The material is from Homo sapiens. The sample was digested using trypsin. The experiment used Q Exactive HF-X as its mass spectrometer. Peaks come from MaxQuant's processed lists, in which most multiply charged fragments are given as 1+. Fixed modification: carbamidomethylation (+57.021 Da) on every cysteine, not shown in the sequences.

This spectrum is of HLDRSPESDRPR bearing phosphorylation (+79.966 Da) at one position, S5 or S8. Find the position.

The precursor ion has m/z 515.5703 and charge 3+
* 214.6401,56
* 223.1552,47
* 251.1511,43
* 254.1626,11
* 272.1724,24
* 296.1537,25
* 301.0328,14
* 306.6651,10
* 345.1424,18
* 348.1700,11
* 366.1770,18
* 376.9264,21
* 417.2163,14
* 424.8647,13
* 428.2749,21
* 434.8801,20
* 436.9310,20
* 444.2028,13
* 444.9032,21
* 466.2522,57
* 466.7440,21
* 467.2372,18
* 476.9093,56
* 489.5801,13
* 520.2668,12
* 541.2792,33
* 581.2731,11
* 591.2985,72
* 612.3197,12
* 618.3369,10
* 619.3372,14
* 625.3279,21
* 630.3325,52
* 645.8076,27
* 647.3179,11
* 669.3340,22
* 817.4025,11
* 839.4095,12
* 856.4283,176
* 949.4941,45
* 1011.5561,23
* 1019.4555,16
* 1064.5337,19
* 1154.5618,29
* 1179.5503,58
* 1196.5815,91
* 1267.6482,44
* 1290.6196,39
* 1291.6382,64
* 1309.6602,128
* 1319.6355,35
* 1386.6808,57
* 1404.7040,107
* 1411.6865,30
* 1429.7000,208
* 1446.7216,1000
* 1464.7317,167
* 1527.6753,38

Placement on S5 fits b5(2+) at 345.1424, y5 at 630.3325 and y7 at 856.4283; placement on S8 does not. The location is S5: HLDRS(ph)PESDRPR.

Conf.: very strong, 99%
Peak labels:
ion	m/z
y3(2+)	214.6401
a2	223.1552
b2	251.1511
y2-H2O	254.1626
y2	272.1724
b5-H3PO4(2+)	296.1537
y5-H2O(2+)	306.6651
b5(2+)	345.1424
b3-H2O	348.1700
b3	366.1770
y3	428.2749
y9-H3PO4(2+)	541.2792
b5-H3PO4	591.2985
y5-H2O	612.3197
y5	630.3325
b7-H3PO4	817.4025
y7-NH3	839.4095
y7	856.4283
b9-H3PO4	1019.4555
y10-H3PO4	1196.5815
y11-H3PO4	1309.6602